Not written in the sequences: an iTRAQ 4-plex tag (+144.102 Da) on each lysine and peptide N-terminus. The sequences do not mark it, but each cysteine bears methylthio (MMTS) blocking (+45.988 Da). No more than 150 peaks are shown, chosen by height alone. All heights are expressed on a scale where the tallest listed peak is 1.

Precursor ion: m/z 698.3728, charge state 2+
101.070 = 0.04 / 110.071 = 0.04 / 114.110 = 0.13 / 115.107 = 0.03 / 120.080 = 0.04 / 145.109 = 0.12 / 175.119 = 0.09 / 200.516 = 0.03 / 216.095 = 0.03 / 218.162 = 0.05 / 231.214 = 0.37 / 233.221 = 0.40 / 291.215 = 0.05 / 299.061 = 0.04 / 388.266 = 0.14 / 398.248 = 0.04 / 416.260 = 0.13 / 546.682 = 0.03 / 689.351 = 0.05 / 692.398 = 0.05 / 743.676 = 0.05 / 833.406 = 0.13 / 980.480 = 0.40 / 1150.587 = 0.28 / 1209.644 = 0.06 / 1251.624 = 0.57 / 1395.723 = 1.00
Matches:
1. TGIFGSVQESAR (prob. 85%)
Modified residues: only the fixed ones | Error: +2.5 ppm | Cleavages seen: 5 of 11 | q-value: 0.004 | Residues whose order the peaks leave open: T1-I3, G5-S6, V7-S10
Ions assigned: 1395.723 (parent), 980.480 (y9), 1150.587 (b10), 388.266 (a3), 833.406 (y8), 114.110 (tag reporter), 416.260 (b3), 145.109 (intact tag), 175.119 (y1), 218.162 (a1), 689.351 (y6), 398.248 (b3-H2O), 101.070 (Q immonium), 120.080 (F immonium), 115.107 (tag reporter)

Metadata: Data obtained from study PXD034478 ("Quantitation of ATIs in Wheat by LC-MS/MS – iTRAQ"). The study covers Triticum aestivum and Triticum turgidum subsp. durum. Conditions of this sample: material: wholemeal flour (grain); extract: total extractable protein (50% 1-propanol, Tris-HCl, DTT), tryptic peptides; itraq mix: control cultivar (114, 116) and ATI-silenced line (115, 117). Enzyme: trypsin. Source instrument: Q Exactive HF.